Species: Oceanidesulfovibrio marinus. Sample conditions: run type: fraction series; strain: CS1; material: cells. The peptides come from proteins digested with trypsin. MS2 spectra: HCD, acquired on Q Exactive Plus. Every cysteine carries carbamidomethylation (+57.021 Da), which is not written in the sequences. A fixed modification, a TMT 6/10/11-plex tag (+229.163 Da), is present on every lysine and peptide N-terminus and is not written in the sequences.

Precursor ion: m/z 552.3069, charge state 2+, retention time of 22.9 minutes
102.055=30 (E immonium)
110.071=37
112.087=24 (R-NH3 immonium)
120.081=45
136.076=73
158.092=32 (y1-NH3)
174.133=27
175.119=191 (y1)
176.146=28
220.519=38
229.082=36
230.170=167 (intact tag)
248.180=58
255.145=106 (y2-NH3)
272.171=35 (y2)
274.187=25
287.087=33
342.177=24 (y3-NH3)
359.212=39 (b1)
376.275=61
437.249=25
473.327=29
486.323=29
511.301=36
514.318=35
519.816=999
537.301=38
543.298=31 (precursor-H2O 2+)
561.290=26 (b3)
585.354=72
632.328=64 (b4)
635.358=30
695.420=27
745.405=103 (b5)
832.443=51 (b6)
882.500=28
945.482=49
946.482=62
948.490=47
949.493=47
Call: EMAALSPR
P(correct): 0.99
Formula: C44[13C]4H83N12[15N]O14S
Calculated monoisotopic mass: 1102.6008 Da
Error: -1.4 ppm
Bonds covered: 6 of 7
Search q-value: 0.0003
Protein match: Riboflavin biosynthesis protein (DQK91_03185, A0A6M4XED9)
Location: 98-105
Species: Oceanidesulfovibrio marinus
Observed mass: 1102.599 Da